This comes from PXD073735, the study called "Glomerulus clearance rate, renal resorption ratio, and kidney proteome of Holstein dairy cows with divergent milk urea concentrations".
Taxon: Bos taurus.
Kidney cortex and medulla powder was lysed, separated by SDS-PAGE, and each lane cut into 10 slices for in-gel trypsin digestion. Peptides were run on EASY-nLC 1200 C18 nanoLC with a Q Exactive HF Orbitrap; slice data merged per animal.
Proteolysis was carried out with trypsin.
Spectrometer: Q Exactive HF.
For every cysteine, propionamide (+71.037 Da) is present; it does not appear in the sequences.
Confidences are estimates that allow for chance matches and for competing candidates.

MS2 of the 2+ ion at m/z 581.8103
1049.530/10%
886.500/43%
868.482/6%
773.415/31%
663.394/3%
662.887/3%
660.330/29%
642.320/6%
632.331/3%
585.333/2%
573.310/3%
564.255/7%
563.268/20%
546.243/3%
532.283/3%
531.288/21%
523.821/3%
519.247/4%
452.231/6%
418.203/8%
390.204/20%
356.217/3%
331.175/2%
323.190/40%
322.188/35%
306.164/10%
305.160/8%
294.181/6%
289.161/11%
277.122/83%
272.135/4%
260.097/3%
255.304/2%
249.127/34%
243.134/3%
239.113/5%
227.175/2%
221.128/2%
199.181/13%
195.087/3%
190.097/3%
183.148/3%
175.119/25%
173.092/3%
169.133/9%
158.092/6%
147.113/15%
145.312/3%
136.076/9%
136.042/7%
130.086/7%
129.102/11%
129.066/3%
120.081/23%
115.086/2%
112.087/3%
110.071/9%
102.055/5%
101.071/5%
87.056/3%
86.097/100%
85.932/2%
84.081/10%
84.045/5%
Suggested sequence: LM(diox)LLELENR [90%]
Explained intensity: 62%
Bond coverage: 8 of 8
Protein's organism: Bos taurus
Precursor neutral mass: 1161.606 Da
Assignments: Imm-E-H2O (84.045), Imm-L/I (86.097), Imm-N (87.056), Imm-E (102.055), Imm-R-NH3 (112.087), y1-NH3 (158.092), y1 (175.119), LL-CO internal (199.181), LL internal (227.175), LE internal (243.134), a2 (249.127), y2-NH3 (272.135), b2 (277.122), y2 (289.161), LLE internal (356.217), b3 (390.204), y3 (418.203), M(diox)LLE internal (519.247), y4 (531.288), b5 (632.331), y5-H2O (642.320), y5 (660.330), y6 (773.415), y7-H2O (868.482), y7 (886.500), y8 (1049.530)